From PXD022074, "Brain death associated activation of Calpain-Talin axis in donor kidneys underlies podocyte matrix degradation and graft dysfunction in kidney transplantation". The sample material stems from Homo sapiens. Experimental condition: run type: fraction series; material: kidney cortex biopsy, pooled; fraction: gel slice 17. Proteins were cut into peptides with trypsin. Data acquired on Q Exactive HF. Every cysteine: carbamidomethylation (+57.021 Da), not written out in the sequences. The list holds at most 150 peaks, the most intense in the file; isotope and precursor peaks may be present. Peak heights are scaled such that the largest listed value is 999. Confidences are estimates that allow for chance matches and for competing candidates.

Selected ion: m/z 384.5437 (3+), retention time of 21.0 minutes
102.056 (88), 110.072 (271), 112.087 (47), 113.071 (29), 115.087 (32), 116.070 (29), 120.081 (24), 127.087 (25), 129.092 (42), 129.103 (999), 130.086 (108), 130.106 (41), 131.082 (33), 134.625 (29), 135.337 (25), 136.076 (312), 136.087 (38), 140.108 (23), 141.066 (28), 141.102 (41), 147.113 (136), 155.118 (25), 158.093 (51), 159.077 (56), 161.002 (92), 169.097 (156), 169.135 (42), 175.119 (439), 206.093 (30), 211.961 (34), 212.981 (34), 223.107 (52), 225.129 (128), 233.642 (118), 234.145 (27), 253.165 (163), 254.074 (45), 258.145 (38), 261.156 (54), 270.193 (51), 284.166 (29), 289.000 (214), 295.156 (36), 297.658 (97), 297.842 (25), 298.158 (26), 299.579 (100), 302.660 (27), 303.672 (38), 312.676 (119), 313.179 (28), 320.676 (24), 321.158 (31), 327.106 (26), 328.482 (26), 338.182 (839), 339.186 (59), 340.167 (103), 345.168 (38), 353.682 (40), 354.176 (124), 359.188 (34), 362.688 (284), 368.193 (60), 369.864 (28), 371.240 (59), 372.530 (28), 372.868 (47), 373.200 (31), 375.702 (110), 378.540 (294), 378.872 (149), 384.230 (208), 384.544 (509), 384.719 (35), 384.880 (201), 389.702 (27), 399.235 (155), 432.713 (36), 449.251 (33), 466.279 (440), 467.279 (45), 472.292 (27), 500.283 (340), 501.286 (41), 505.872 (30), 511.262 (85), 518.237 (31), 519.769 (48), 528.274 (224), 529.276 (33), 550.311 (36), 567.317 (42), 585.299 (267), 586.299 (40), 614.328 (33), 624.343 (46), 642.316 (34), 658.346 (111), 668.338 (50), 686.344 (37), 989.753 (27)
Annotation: 175.12 is y1 +R, 338.18 is y2 +Y, 466.28 is y3 +K, 233.64 is y3 2+, 567.32 is y4 +T, 284.17 is y4 2+, 624.34 is y5 +G, 312.68 is y5 2+, 519.77 is y8 2+ +REE, 270.19 is b2 +LR, 399.24 is b3 +E, 528.27 is b4 +E, 585.30 is b5 +G, 686.34 is b6 +T, 158.09 is y1-NH3, 321.16 is y2-NH3, 449.25 is y3-NH3, 225.13 is y3-NH3 2+, 303.67 is y5-H2O 2+, 368.19 is y6-H2O 2+, 432.71 is y7-H2O 2+, 511.26 is y8-NH3 2+, 253.17 is b2-NH3, 127.09 is b2-NH3 2+, 668.34 is b6-H2O, 371.24 is a3, 500.28 is a4, 378.54 is prec-H2O 3+, 384.54 is prec 3+, 131.08 is internal GT-CO, 141.07 is internal GT-H2O, 159.08 is internal GT, 102.06 is imm E, 112.09 is imm R-NH3, 136.08 is imm Y, 234.15 is y3 2+ 13C, 313.18 is y5 2+ 13C, 339.19 is y2 13C, 378.87 is prec-H2O 3+ 13C, 384.88 is prec 3+ 13C, 467.28 is y3 13C, 501.29 is a4 13C, 529.28 is b4 13C, 586.30 is b5 13C
Putative peptide: LREEGTKYR (99%)
Modified residues: none | Chemical formula: C49H82N16O16 | Monoisotopic mass: 1150.6095 Da | Mass error: -0.2 ppm | Share of listed intensity explained: 57% | Protein: Solute carrier family 25 member 36 (SLC25A36, Q96CQ1) | Observed mass: 1150.609 Da